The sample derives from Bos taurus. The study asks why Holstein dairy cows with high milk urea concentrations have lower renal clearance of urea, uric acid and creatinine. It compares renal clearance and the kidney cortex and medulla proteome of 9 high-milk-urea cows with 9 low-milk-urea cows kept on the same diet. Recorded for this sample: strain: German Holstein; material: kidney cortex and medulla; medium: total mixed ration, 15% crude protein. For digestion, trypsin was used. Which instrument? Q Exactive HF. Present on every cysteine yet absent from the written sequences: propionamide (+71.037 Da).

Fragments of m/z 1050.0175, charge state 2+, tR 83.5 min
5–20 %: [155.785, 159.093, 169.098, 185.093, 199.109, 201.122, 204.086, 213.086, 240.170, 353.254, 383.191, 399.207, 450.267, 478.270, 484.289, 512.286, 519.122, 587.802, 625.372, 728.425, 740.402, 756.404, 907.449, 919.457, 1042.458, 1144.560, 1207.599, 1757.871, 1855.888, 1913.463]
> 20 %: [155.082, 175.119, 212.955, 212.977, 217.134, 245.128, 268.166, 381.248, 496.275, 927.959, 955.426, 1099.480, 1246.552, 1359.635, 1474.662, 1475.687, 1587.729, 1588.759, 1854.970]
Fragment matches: y1 +R = 175.119, y8 = 955.426, y9 +S = 1042.458, y10 +G = 1099.480, y11 +F = 1246.552, y12 +L = 1359.635, y13 +D = 1474.662, y14 +L = 1587.729, y16 +GI = 1757.871, y17++ +P = 927.959, b2 +PF = 245.128, b4 +PG = 399.207, b5 +I = 512.286, b6 +L = 625.372, b7 +D = 740.402, y17-NH3++ = 919.457, a2 = 217.134, a5 = 484.289, int(PG) = 155.082, int(PGI) = 268.166, int(PGIL) = 381.248, int(PGILD) = 496.275
Match: PFPGILDLFGSSGGLCEYR
Reliability: almost certain
Calculated monoisotopic mass: 2098.0194 Da
Mass error: +0.5 ppm
Intensity explained: 68%
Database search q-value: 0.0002
Protein match: Acyl-CoA thioesterase 4 (DNAL1, F1MS49)
Position in protein: 156-174